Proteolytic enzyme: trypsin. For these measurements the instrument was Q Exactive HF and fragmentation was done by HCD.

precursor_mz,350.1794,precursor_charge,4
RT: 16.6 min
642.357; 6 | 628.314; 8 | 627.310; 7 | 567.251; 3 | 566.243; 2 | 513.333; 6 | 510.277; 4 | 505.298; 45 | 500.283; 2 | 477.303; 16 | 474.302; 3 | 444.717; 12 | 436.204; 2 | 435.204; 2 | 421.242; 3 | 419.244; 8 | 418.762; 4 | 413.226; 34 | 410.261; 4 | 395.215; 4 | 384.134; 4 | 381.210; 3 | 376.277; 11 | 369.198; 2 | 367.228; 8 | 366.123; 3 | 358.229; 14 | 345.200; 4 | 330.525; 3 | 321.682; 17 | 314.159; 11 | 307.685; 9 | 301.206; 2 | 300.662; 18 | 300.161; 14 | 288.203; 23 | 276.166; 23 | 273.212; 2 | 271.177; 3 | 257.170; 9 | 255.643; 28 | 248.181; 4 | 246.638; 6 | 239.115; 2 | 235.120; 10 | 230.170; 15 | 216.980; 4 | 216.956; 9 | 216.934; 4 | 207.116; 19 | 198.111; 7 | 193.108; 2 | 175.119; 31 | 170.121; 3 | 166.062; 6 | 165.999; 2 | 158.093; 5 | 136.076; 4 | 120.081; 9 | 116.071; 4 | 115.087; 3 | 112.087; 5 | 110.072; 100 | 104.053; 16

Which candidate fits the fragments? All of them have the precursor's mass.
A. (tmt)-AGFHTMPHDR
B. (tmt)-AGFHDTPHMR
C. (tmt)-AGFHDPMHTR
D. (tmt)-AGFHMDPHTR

D - (tmt)-AGFHMDPHTR.

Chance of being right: 0.99
Peaks accounted for: 175.119 y1; 276.166 y2; 413.226 y3; 207.116 y3 2+; 510.277 y4; 255.643 y4 2+; 301.206 b1; 358.229 b2; 505.298 b3; 642.357 b4; 321.682 b4 2+; 444.717 b6 2+; 158.093 y1-NH3; 395.215 y3-H2O; 198.111 y3-H2O 2+; 246.638 y4-H2O 2+; 273.212 a1; 477.303 a3; 235.120 internal PH; 239.115 internal HT; 384.134 internal HMD; 104.053 immonium M; 110.072 immonium H; 112.087 immonium R-NH3; 120.081 immonium F; 230.170 whole tag